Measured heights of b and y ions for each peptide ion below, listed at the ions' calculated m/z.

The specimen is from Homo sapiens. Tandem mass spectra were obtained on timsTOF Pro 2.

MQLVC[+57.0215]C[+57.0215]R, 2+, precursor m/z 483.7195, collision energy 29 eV
{594.249, 1.00} [y4+] {373.190, 0.99} [b3+] {707.333, 0.78} [y5+] {260.106, 0.75} [b2+] {835.391, 0.52} [y6+] {495.180, 0.41} [y3+] {472.259, 0.31} [b4+] {335.150, 0.12} [y2+]

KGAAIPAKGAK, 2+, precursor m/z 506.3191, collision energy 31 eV
{571.356, 1.00} [y6+] {609.372, 0.83} [b7+] {474.303, 0.61} [y5+] {441.282, 0.46} [b5+] {865.525, 0.24} [b10+]

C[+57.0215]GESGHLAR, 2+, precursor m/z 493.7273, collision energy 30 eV
{553.320, 1.00} [y5+] {496.299, 0.92} [y4+] {769.395, 0.89} [y7+] {628.214, 0.60} [b6+] {640.353, 0.36} [y6+] {359.240, 0.33} [y3+] {826.417, 0.16} [y8+]

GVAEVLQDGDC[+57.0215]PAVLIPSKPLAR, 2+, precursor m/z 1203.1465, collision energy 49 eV
{812.415, 1.00} [b8+] {1593.878, 0.97} [y15+] {357.177, 0.64} [b4+] {768.473, 0.31} [y7+] {881.557, 0.28} [y8+]

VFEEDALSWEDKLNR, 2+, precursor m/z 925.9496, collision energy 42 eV
{530.341, 1.00} [y4+] {960.490, 0.83} [y7+] {620.256, 0.72} [b5+] {1231.643, 0.65} [y10+] {289.162, 0.54} [y2+] {645.368, 0.54} [y5+] {247.144, 0.51} [b2+] {376.187, 0.44} [b3+] {1047.522, 0.44} [y8+] {1321.558, 0.39} [b11+]
{891.409, 0.35} [b8+] {1676.780, 0.35} [b14+] {402.246, 0.27} [y3+] {804.377, 0.26} [b7+] {505.229, 0.21} [b4+] {1475.713, 0.21} [y12+] {774.410, 0.17} [y6+] {1160.606, 0.14} [y9+] {691.293, 0.09} [b6+] {1346.670, 0.08} [y11+]
{1562.737, 0.08} [b13+] {1604.755, 0.07} [y13+]

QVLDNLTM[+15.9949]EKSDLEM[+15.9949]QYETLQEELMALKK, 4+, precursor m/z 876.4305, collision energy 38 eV
{590.369, 1.00} [y5+] {275.208, 0.85} [y2+] {683.372, 0.54} [b6+] {388.292, 0.42} [y3+] {1202.681, 0.42} [y10+] {459.329, 0.40} [y4+] {481.273, 0.40} [y8++] {601.844, 0.31} [y10++] {798.421, 0.31} [y13++] {961.539, 0.30} [y8+]
{1089.597, 0.28} [y9+] {703.453, 0.25} [y6+] {1432.772, 0.10} [y12+]